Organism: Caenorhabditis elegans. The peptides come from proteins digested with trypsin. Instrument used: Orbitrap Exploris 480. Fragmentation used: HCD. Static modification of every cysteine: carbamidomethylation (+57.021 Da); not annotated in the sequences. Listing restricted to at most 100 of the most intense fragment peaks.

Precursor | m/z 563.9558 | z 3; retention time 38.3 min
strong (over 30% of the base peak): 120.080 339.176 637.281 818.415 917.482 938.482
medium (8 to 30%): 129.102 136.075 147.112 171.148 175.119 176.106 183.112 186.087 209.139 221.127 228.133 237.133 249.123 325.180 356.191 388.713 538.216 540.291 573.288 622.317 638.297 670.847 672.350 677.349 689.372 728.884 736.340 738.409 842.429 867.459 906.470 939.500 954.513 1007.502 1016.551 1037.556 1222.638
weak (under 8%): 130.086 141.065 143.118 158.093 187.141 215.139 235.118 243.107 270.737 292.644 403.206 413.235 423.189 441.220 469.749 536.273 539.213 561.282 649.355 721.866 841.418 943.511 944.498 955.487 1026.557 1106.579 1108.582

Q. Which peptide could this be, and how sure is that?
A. FTTPHVTGLVVDM[Oxidation]EK 99%

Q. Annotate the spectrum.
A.
120.080,imm. F
129.102,y1-H2O
130.086,y1-NH3
147.112,y1
221.127,a2
249.123,b2
292.644,b5++
423.189,y3
538.216,y4
573.288,y5-CH4SO
622.317,y11++
637.281,y5
670.847,y12++
672.350,y6-CH4SO
736.340,y6
841.418,b8
842.429,b8 iso1
906.470,y8
943.511,y9-CH4SO
954.513,b9
1007.502,y9
1106.579,y10

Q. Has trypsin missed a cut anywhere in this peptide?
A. No, none.